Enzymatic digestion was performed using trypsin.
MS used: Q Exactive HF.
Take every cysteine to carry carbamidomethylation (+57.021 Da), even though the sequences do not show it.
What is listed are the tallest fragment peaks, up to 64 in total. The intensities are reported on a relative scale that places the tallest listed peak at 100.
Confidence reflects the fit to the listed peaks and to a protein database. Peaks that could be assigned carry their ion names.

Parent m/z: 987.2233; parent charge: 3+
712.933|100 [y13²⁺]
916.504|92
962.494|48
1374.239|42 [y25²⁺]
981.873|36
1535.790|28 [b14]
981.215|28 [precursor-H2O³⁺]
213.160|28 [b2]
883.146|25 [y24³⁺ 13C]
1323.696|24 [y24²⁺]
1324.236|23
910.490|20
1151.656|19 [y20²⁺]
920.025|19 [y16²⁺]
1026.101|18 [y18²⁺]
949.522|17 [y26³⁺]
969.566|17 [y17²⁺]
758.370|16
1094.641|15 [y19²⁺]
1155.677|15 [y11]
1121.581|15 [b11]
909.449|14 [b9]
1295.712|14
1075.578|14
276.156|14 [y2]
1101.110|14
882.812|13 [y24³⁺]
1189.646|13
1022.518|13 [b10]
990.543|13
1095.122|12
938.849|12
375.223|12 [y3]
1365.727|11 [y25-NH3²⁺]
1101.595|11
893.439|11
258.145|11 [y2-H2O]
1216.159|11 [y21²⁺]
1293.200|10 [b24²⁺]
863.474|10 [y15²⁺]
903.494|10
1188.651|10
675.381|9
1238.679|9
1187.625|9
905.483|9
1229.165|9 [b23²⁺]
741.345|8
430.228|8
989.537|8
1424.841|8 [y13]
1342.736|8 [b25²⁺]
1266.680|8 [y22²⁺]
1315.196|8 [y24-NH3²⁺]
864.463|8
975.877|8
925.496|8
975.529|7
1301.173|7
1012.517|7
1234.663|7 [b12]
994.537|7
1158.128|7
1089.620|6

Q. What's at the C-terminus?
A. K = lysine.

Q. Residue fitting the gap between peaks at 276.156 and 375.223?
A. With a residue mass of 99.068, valine (V) matches the gap of 99.067.

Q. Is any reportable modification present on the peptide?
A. Negative.

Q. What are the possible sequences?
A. LVTGGTENHLVLWDLRPLGLTGNKVEK
Estimated confidence: fairly confident, 90%